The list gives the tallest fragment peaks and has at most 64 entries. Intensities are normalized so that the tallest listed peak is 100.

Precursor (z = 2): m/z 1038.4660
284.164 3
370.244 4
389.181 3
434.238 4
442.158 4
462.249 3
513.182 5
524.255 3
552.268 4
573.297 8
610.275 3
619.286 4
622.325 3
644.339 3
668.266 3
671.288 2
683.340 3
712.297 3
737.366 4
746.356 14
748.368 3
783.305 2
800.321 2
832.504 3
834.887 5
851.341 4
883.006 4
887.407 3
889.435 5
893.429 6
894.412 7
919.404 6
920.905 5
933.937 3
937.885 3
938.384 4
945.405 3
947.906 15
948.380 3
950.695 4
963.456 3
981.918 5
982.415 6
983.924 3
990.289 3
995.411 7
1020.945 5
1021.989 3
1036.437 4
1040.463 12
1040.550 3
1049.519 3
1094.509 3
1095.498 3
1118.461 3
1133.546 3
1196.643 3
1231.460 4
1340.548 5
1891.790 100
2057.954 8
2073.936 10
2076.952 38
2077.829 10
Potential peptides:
1. IAPQYYDMSNFPQC(+71.04)EAK (90%)
Chemical formula: C92H134N22O29S2
Error: +2.2 ppm
Cleavages seen: 7 of 16
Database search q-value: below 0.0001
Taxon: Homo sapiens
Observed mass: 2074.917 Da
Order not fixed by the main ion series: P3-Y5, D7-M8, S9-N10, P12-K17
Fragment assignments:
* 389.181 = internal PQY
* 442.158 = internal YYD
* 573.297 = b5
* 746.356 = y6
* 893.429 = y7
* 937.885 = y15-NH3 2+
* 938.384 = y15-NH3 2+ isotope
* 981.918 = y16 2+
* 982.415 = b8
* 1094.509 = y9
* 1340.548 = y11
* 1891.790 = y15

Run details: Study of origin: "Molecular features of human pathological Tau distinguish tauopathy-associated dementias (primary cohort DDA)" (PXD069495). The sample derives from Homo sapiens. Sample details: material: cerebral cortex; clinical group: Alzheimer disease; extract: sarkosyl-insoluble fraction. Digestion: trypsin. Source instrument: timsTOF Pro.